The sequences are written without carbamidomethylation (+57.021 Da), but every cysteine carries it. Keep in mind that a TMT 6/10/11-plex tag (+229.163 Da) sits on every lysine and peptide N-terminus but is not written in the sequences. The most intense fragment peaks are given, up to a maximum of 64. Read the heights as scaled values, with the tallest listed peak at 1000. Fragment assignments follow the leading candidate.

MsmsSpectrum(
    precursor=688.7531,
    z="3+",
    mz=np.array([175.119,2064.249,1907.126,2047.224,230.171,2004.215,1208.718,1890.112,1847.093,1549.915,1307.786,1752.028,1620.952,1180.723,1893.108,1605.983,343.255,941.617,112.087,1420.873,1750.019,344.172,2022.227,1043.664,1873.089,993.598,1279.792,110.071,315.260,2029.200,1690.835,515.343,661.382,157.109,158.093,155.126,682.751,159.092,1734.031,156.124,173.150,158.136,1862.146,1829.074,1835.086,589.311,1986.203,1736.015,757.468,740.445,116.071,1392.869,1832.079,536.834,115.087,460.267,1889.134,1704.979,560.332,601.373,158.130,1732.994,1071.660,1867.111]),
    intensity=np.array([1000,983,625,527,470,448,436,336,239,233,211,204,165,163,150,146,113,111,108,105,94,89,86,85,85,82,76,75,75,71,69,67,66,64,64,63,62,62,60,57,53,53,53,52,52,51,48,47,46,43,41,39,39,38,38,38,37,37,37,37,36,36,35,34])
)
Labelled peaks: immonium H = 110.071, immonium R-NH3 = 112.087, y(1)-H2O = 157.109, y(1)-NH3 = 158.093, y(1) = 175.119, tag ion = 230.171, a(1) = 315.260, b(1) = 343.255, y(4) = 515.343, precursor-H2O+++ = 682.751, y(6) = 757.468, y(8) = 993.598, a(5) = 1043.664, b(5) = 1071.660, a(6) = 1180.723, b(6) = 1208.718, a(7) = 1279.792, b(7) = 1307.786, a(8) = 1392.869, b(8) = 1420.873, b(9) = 1549.915, b(10) = 1620.952, y(12)-NH3 = 1704.979, b(11) = 1734.031, precursor = 2064.249
Likeliest peptide: LQNKEHVIEALRR
Reliability: 99%
Other possibilities: none found
PTMs: only the fixed ones | Chemical formula: C85[13C]8H160N26[15N]2O24 | Mass error: +0.3 ppm | Backbone bonds with an ion: 9 of 12 | Source protein: Large ribosomal subunit protein uL16 (RPL10, P27635) | Protein's organism: Homo sapiens | Neutral mass: 2063.237 Da | Residues whose order the peaks leave open: Q2-E5

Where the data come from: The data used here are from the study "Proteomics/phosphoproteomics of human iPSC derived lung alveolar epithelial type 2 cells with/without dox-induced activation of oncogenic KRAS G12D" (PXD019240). Sample source (organism): Homo sapiens. Conditions of this sample: strain: iPSC line with NKX2-1 GFP and SFTPC tdTomato reporters; material: iPSC-derived alveolar epithelial type 2 cells; genotype: doxycycline-inducible KRAS G12D in AAVS1; extract: whole proteome; tmt mix: doxycycline vs vehicle. Protease for the digest: trypsin. Instrument: Q Exactive HF-X. Where isotope peaks gave a fragment's charge, it was converted to its singly charged m/z.